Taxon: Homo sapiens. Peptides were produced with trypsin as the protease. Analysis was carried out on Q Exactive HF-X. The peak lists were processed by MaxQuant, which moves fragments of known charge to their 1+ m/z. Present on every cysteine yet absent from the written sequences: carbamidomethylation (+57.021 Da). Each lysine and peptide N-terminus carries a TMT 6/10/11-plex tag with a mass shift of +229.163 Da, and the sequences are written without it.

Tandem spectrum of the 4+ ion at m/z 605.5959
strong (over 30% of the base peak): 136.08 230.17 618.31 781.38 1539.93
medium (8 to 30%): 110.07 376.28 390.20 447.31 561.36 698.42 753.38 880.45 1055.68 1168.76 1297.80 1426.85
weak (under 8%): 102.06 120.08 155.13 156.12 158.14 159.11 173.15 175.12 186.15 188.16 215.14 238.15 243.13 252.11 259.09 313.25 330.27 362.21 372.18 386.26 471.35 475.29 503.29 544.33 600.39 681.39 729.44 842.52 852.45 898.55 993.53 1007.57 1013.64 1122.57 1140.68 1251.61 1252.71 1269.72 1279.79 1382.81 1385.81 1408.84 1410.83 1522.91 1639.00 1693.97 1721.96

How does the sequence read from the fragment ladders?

Neutral mass 2418.354 Da (precursor m/z 605.5959, 4+).

With water plus a proton (19.018) as the starting point, the y ladder from the C-terminus reads:
y1 376.28: +357.26 = K(+229.16)
y2 447.31: +71.03 = A
y3 561.36: +114.05 = N
y4 698.42: +137.06 = H
y5 1055.68: +357.26 = K(+229.16)
y6 1168.76: +113.08 = L/I
y7 1297.80: +129.04 = E
y8 1426.85: +129.05 = E
y9 1539.93: +113.08 = L/I
y10 1639.00: +99.07 = V
From the final y ion to the full peptide (MH+): 780.36 = a stretch of undetermined residues

In the b series, reading runs from the N-terminus and begins at a proton (1.007):
b1 390.20: +389.19 = C(+57.02) with the terminal +229.16
b2 503.29: +113.09 = L/I
b3 618.31: +115.02 = D
b4 781.38: +163.07 = Y
b5 880.45: +99.07 = V
b6 993.53: +113.08 = L/I
b7 1122.57: +129.04 = E
b8 1251.61: +129.04 = E
b10 1721.96: +470.35 = tentatively K(+229.16) + L/I, order unknown

CLDYVLEELKHNAK is the matched peptide, and its calculated mass is 2418.355 Da. These steps cannot tell L from I.

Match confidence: 99%
Fragment annotation: {"376.28": "y(1)", "447.31": "y(2)", "561.36": "y(3)", "698.42": "y(4)", "1055.68": "y(5)", "1168.76": "y(6)", "1297.80": "y(7)", "1426.85": "y(8)", "1539.93": "y(9)", "1639.00": "y(10)", "390.20": "b(1)", "503.29": "b(2)", "618.31": "b(3)", "781.38": "b(4)", "880.45": "b(5)", "993.53": "b(6)", "1122.57": "b(7)", "1251.61": "b(8)", "1721.96": "b(10)", "544.33": "y(3)-17", "681.39": "y(4)-17", "1279.79": "y(7)-18", "1408.84": "y(8)-18", "1522.91": "y(9)-17", "362.21": "a(1)", "475.29": "a(2)", "753.38": "a(4)", "852.45": "a(5)", "1693.97": "a(10)", "215.14": "internal-LE-28", "243.13": "internal-LE", "252.11": "internal-HN", "259.09": "internal-EE", "372.18": "internal-LEE", "471.35": "internal-LK", "600.39": "internal-ELK", "729.44": "internal-EELK", "102.06": "imm(E)", "110.07": "imm(H)", "136.08": "imm(Y)", "230.17": "cleaved tag"}